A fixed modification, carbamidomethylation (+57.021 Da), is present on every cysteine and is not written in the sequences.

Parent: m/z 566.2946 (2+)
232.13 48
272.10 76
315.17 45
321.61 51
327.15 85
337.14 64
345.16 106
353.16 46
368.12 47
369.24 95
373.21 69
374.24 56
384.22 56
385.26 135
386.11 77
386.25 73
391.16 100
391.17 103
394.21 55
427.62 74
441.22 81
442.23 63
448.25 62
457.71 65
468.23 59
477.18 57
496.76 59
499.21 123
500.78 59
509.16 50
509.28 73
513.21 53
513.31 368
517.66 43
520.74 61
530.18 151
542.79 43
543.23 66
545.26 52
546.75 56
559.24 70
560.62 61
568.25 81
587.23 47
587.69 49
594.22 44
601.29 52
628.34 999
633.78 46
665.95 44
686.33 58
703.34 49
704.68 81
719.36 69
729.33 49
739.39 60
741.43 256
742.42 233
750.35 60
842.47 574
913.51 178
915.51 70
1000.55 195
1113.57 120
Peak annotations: 385.26: y3, 513.31: y5, 628.34: y6, 741.43: y7, 842.47: y8, 913.51: y9, 1000.55: y10, 500.78: y10(2+), 391.17: b4, 448.25: y9-H2O(2+), 729.33: b8-H2O, 373.21: int. SATL
Call: MSATLDGAPIR, probability 99%
PTMs: none; Monoisotopic mass: 1130.5754 Da; Error: -0.7 ppm; Matched intensity: 46%; Bond coverage: 7 of 10; Protein's organism: Caulobacter vibrioides; Neutral mass: 1130.575 Da; Order not fixed by the main ion series: G7-A8, P9-R11

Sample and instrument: Sample source (organism): Caulobacter vibrioides NA1000. Conditions of this sample: strain: NA1000; medium: PYE. Digestion was done with trypsin. Mass spectrometer: timsTOF Pro.